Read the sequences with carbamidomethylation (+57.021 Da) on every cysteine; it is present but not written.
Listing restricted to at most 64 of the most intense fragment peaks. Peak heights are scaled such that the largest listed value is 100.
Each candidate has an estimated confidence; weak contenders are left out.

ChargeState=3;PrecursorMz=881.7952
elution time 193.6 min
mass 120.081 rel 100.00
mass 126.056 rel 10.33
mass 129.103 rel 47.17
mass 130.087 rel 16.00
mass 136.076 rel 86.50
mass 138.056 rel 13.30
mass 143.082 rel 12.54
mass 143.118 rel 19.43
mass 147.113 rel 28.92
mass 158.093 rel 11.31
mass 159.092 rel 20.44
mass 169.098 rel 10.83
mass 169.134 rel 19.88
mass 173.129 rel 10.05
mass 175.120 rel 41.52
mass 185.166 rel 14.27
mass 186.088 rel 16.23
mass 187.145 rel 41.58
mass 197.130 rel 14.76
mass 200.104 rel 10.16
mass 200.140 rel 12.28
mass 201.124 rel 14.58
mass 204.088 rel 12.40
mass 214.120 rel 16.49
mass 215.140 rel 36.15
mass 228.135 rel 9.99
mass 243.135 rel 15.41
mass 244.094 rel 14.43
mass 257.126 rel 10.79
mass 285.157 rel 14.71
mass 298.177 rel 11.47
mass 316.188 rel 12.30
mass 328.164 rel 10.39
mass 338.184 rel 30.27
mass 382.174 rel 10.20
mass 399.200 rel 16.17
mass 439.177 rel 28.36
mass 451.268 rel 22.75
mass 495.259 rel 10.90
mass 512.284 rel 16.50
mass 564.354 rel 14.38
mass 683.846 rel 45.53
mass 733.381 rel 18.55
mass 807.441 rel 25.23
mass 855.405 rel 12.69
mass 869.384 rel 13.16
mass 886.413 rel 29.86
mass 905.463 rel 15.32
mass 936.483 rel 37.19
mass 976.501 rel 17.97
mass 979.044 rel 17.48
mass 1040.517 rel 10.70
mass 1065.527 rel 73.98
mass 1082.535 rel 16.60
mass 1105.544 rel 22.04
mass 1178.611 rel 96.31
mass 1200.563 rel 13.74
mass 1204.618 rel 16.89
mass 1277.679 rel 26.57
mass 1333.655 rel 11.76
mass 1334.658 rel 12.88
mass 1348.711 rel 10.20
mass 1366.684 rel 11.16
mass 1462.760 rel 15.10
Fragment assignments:
175.120	y1 +R
338.184	y2 +Y
451.268	y3 +I
564.354	y4 +I
807.441	y6 +NE
936.483	y7 +E
1065.527	y8 +E
1178.611	y9 +I
1277.679	y10 +V
1348.711	y11 +A
1462.760	y12 +N
143.082	b2 +AA
214.120	b3 +A
328.164	b4 +N
399.200	b5 +A
512.284	b6 +L
886.413	b9 +MDQ
1082.535	b11 +PV
1366.684	b14 +VNA
158.093	y1-NH3
382.174	b5-NH3
495.259	b6-NH3
869.384	b9-NH3
169.134	int(PV-CO)
186.088	int(AN)
197.130	int(PV)
215.140	int(IE-CO)
243.135	int(IE)
244.094	int(DQ)
257.126	int(AAN)
285.157	int(VNA)
136.076	imm Y
Ranking:
1. AAANALMDQPVVNAVIEENEIIYR (high)
Modifications: none
Calculated mass: 2642.3374 Da
Precursor mass error: +10.0 ppm
Bond coverage: 18 of 23
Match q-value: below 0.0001
Source protein: Dihydrolipoyllysine-residue succinyltransferase component of 2-oxoglutarate dehydrogenase complex, mitochondrial (A0A8R2R8L7)
Location: 301-324
Species: Bombyx mori
Precursor neutral mass: 2642.364 Da

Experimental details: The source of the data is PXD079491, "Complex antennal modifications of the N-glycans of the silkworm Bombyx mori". This one is from Bombyx mori. Protease for the digest: trypsin. The spectra come from Q Exactive HF, and fragmentation was by HCD.